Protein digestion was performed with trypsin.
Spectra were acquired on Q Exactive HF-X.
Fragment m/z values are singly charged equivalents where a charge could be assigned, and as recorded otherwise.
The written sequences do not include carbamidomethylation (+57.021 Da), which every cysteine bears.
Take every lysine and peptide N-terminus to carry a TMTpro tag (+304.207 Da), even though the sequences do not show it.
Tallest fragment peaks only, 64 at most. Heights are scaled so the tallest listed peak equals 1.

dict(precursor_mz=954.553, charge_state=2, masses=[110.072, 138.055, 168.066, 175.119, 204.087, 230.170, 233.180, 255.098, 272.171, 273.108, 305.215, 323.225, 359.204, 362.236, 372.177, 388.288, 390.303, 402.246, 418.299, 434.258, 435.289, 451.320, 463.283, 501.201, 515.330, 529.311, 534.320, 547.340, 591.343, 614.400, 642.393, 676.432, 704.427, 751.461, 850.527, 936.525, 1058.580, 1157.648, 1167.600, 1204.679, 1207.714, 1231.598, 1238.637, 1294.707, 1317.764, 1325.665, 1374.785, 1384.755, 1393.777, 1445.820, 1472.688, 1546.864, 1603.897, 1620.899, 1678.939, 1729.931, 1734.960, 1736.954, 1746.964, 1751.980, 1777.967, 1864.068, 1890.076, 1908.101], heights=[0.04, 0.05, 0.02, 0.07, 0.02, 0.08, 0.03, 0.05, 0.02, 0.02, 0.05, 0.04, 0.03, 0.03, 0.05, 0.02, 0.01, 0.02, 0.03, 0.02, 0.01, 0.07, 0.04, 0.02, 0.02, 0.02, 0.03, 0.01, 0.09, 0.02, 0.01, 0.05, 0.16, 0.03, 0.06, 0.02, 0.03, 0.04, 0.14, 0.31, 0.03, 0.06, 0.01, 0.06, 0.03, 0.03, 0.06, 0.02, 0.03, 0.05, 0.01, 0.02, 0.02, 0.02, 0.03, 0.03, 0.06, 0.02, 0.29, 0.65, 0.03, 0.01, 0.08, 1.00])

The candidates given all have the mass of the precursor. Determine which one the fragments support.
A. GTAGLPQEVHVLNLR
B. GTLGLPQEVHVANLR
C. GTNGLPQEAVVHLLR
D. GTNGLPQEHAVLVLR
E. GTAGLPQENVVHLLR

It is A, GTAGLPQEVHVLNLR. Matching b and y ions: 21 for A, 7 for B, 6 for C, 7 for D and 14 for E.

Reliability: confident, 99%
Annotated peaks:
1908.101	parent
1204.679	y10
704.427	b5
591.343	b4
175.119	y1
1374.785	y12
1294.707	b10
850.527	y7
676.432	a5
1445.820	y13
305.215	tag ion
110.072	H immonium
1157.648	b9
463.283	b2
751.461	y6
1393.777	b11
534.320	b3
362.236	b1
1058.580	b8
1317.764	y11
1620.899	b13
515.330	y4
1546.864	y14
614.400	y5
402.246	y3
435.289	a2